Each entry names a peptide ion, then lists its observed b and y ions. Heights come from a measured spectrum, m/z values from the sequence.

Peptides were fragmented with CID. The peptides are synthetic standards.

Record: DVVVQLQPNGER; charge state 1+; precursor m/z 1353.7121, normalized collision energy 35
<pre>
413.239 → 64 b4
475.226 → 31 y4
541.298 → 109 b5
572.279 → 395 y5
654.382 → 315 b6
700.337 → 84 y6
782.441 → 90 b7
813.421 → 149 y7
879.493 → 15 b8
941.480 → 91 y8
993.536 → 21 b9
1040.548 → 107 y9
1050.558 → 7 b10
1139.617 → 56 y10
1179.600 → 37 b11
1238.685 → 999 y11
</pre>

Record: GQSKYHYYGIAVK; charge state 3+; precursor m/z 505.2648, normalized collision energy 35
<pre>
147.113 → 16 y1
159.113 → 1 y3(2+)
186.087 → 77 b2
201.111 → 1 b4(2+)
246.181 → 17 y2
273.119 → 15 b3
317.218 → 22 y3
325.697 → 13 y6(2+)
351.172 → 103 b6(2+)
401.214 → 15 b4
407.229 → 86 y7(2+)
430.302 → 16 y4
432.704 → 159 b7(2+)
475.758 → 50 y8(2+)
487.324 → 285 y5
514.235 → 15 b8(2+)
542.746 → 22 b9(2+)
557.290 → 94 y9(2+)
564.278 → 14 b5
599.288 → 58 b10(2+)
621.338 → 99 y10(2+)
634.807 → 206 b11(2+)
650.387 → 329 y6
664.854 → 999 y11(2+)
684.341 → 137 b12(2+)
701.337 → 149 b6
728.883 → 3 y12(2+)
813.451 → 187 y7
864.400 → 11 b7
950.509 → 20 y8
1027.463 → 3 b8
1084.485 → 10 b9
1113.573 → 20 y9
1197.569 → 3 b10
1268.606 → 2 b11
</pre>

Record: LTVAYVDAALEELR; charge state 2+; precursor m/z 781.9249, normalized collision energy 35
<pre>
288.203 → 102 y2
314.207 → 16 b3
385.245 → 92 b4
401.227 → 2 y7(2+)
417.246 → 284 y3
508.275 → 2 y9(2+)
546.288 → 586 y4
548.308 → 133 b5
589.806 → 27 y10(2+)
625.325 → 12 y11(2+)
647.376 → 134 b6
659.372 → 495 y5
674.859 → 159 y12(2+)
725.383 → 12 y13(2+)
730.409 → 446 y6
762.403 → 126 b7
801.446 → 294 y7
833.440 → 81 b8
904.477 → 134 b9
916.473 → 999 y8
1015.542 → 884 y9
1017.562 → 199 b10
1146.604 → 102 b11
1178.605 → 546 y10
1249.642 → 262 y11
1275.647 → 56 b12
1348.711 → 81 y12
1388.731 → 59 b13
1449.758 → 4 y13
</pre>

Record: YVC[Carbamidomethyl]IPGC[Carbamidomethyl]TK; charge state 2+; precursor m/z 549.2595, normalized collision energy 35
<pre>
233.110 → 11 y4(2+)
248.160 → 13 y2
263.139 → 263 b2
281.636 → 1 y5(2+)
338.178 → 3 y6(2+)
408.191 → 14 y3
418.194 → 290 y7(2+)
423.170 → 343 b3
465.213 → 21 y4
467.728 → 23 y8(2+)
536.254 → 371 b4
562.265 → 999 y5
633.307 → 21 b5
675.349 → 237 y6
690.328 → 4 b6
835.380 → 879 y7
850.359 → 19 b7
934.448 → 10 y8
951.406 → 60 b8
</pre>

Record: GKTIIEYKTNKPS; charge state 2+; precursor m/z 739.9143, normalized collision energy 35
<pre>
287.171 → 64 b3
331.198 → 61 y3
400.255 → 161 b4
403.226 → 11 b7(2+)
419.227 → 20 y7(2+)
445.241 → 54 y4
467.274 → 35 b8(2+)
483.748 → 6 y8(2+)
513.340 → 198 b5
540.290 → 69 y9(2+)
546.288 → 236 y5
574.819 → 37 b10(2+)
596.832 → 49 y10(2+)
638.867 → 999 b11(2+)
642.382 → 173 b6
647.356 → 533 y11(2+)
674.383 → 288 y6
687.393 → 412 b12(2+)
711.404 → 57 y12(2+)
805.445 → 196 b7
837.446 → 500 y7
933.540 → 320 b8
966.489 → 612 y8
1034.588 → 82 b9
1079.573 → 559 y9
1148.631 → 190 b10
1192.657 → 191 y10
1276.726 → 912 b11
1293.705 → 97 y11
</pre>

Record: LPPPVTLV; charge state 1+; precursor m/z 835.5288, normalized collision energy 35
<pre>
308.197 → 13 b3
332.218 → 1 y3
405.250 → 3 b4
431.286 → 1 y4
504.318 → 72 b5
528.339 → 23 y5
605.366 → 89 b6
625.392 → 999 y6
718.450 → 201 b7
722.445 → 354 y7
</pre>

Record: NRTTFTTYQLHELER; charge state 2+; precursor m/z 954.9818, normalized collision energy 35
<pre>
271.151 → 6 b2
304.162 → 16 y2
372.199 → 25 b3
411.709 → 15 b7(2+)
417.246 → 244 y3
473.247 → 50 b4
493.241 → 7 b8(2+)
544.280 → 25 y8(2+)
546.288 → 87 y4
557.270 → 47 b9(2+)
613.812 → 51 b10(2+)
620.315 → 53 b5
645.328 → 67 y10(2+)
682.341 → 229 b11(2+)
683.347 → 355 y5
721.363 → 108 b6
746.863 → 344 b12(2+)
769.386 → 152 y12(2+)
796.431 → 218 y6
803.405 → 163 b13(2+)
822.410 → 148 b7
867.926 → 266 b14(2+)
897.960 → 151 y14(2+)
924.490 → 999 y7
985.474 → 74 b8
1087.553 → 266 y8
1113.532 → 217 b9
1188.601 → 290 y9
1226.616 → 342 b10
1289.648 → 252 y10
1363.675 → 104 b11
1436.717 → 81 y11
1492.718 → 291 b12
1537.765 → 143 y12
1605.802 → 58 b13
1638.812 → 216 y13
1734.845 → 391 b14
</pre>